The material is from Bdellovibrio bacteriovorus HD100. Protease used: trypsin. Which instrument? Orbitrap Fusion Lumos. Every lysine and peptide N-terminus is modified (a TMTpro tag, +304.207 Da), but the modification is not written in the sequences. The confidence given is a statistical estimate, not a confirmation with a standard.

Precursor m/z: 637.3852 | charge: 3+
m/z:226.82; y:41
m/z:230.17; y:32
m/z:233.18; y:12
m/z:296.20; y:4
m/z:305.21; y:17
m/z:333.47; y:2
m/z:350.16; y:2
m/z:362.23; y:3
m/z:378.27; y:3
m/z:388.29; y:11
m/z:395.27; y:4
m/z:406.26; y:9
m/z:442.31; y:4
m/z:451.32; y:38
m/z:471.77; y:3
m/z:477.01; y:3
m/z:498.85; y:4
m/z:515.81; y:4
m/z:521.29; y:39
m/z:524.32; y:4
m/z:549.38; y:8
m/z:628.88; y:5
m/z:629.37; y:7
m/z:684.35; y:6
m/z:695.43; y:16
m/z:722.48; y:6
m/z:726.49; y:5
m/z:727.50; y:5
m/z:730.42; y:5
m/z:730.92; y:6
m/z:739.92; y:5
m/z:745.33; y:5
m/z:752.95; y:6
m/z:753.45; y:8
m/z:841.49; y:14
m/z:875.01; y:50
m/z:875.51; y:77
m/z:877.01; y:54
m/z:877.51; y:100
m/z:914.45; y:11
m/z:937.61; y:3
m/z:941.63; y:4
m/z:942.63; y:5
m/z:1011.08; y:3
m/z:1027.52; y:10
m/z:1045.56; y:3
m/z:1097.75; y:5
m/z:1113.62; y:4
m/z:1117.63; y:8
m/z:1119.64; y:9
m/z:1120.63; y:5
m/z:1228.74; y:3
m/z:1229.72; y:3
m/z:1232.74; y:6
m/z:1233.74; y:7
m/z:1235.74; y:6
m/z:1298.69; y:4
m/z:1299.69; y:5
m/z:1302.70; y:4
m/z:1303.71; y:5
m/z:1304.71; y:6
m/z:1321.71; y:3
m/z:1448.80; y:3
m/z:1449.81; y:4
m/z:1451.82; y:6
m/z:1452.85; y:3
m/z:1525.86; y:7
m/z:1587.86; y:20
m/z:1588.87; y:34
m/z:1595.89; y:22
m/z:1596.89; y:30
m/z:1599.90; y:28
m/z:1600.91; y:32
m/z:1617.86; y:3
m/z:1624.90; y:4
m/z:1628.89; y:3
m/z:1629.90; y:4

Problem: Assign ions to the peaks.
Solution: y1 +K at 451.32, y2²⁺ +K at 442.31, y3²⁺ +L at 498.85, y4 +T at 1097.75, y4²⁺ at 549.38, y6²⁺ +YE at 695.43, y7²⁺ +D at 752.95, b1 +T at 406.26, b2 +D at 521.29, b3 +Y at 684.35, b5 +ET at 914.45, b6 +L at 1027.52, b7²⁺ +K at 730.42, a1 at 378.27, intact tag at 305.21, b7²⁺ iso1 at 730.92, y7²⁺ iso1 at 753.45

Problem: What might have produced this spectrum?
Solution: TDYETLKK
Estimated confidence: 99%

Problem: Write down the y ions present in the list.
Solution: y1, y2, y3, y4, y6 and y7.

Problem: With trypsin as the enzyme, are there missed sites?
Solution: n = 1; after K7.

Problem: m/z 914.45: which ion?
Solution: Ion b5 is the peak at m/z 914.45: the first 5 residues (TDYET), charge 1+.